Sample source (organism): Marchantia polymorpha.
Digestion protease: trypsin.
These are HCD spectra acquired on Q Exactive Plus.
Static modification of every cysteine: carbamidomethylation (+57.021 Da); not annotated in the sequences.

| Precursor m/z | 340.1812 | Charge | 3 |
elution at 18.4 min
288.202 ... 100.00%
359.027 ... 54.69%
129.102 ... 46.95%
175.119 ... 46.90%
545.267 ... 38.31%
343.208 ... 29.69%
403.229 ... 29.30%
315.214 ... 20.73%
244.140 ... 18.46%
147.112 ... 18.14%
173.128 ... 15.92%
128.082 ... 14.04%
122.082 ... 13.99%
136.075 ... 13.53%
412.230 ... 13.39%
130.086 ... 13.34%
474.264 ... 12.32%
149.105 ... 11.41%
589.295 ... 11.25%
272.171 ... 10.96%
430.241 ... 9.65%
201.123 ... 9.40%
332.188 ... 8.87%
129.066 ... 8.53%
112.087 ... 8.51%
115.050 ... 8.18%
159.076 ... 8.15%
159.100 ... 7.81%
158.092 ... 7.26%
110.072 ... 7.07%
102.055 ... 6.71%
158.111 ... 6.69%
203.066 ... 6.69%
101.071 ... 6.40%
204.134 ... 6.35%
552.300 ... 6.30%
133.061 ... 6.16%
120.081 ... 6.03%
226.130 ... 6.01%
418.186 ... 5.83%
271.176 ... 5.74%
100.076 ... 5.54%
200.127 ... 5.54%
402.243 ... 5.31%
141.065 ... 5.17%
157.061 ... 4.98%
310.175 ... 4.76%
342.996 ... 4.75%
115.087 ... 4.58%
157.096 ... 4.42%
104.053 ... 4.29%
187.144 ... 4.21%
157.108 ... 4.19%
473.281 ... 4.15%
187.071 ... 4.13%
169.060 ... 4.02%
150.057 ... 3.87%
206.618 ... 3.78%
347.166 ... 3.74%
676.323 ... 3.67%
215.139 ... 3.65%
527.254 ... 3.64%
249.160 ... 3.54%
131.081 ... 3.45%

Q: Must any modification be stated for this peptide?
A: Modifications to report: none.

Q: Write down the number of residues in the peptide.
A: 9 residues long.

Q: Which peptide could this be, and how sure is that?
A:
- RSVSDADIR (99%)

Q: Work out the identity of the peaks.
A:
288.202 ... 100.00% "y2"
359.027 ... 54.69% "unassigned"
129.102 ... 46.95% "unassigned"
175.119 ... 46.90% "y1"
545.267 ... 38.31% "b5"
343.208 ... 29.69% "b3"
403.229 ... 29.30% "y3"
315.214 ... 20.73% "a3"
244.140 ... 18.46% "b2"
147.112 ... 18.14% "unassigned"
173.128 ... 15.92% "unassigned"
128.082 ... 14.04% "unassigned"
122.082 ... 13.99% "unassigned"
136.075 ... 13.53% "unassigned"
412.230 ... 13.39% "b4-H2O"
130.086 ... 13.34% "unassigned"
474.264 ... 12.32% "y4"
149.105 ... 11.41% "unassigned"
589.295 ... 11.25% "y5"
272.171 ... 10.96% "unassigned"
430.241 ... 9.65% "b4"
201.123 ... 9.40% "unassigned"
332.188 ... 8.87% "unassigned"
129.066 ... 8.53% "unassigned"
112.087 ... 8.51% "imm. R-NH3"
115.050 ... 8.18% "unassigned"
159.076 ... 8.15% "int. DA-CO"
159.100 ... 7.81% "unassigned"
158.092 ... 7.26% "y1-NH3"
110.072 ... 7.07% "unassigned"
102.055 ... 6.71% "unassigned"
158.111 ... 6.69% "unassigned"
203.066 ... 6.69% "int. SD"
101.071 ... 6.40% "unassigned"
204.134 ... 6.35% "unassigned"
552.300 ... 6.30% "unassigned"
133.061 ... 6.16% "unassigned"
120.081 ... 6.03% "unassigned"
226.130 ... 6.01% "b2-H2O"
418.186 ... 5.83% "unassigned"
271.176 ... 5.74% "y2-NH3"
100.076 ... 5.54% "unassigned"
200.127 ... 5.54% "unassigned"
402.243 ... 5.31% "a4"
141.065 ... 5.17% "unassigned"
157.061 ... 4.98% "unassigned"
310.175 ... 4.76% "unassigned"
342.996 ... 4.75% "unassigned"
115.087 ... 4.58% "unassigned"
157.096 ... 4.42% "unassigned"
104.053 ... 4.29% "unassigned"
187.144 ... 4.21% "unassigned"
157.108 ... 4.19% "y1-H2O"
473.281 ... 4.15% "unassigned"
187.071 ... 4.13% "int. DA"
169.060 ... 4.02% "unassigned"
150.057 ... 3.87% "unassigned"
206.618 ... 3.78% "b4-H2O^2+"
347.166 ... 3.74% "unassigned"
676.323 ... 3.67% "y6"
215.139 ... 3.65% "unassigned"
527.254 ... 3.64% "b5-H2O"
249.160 ... 3.54% "unassigned"
131.081 ... 3.45% "unassigned"

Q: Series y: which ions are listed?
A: y1, y2, y3, y4, y5 and y6.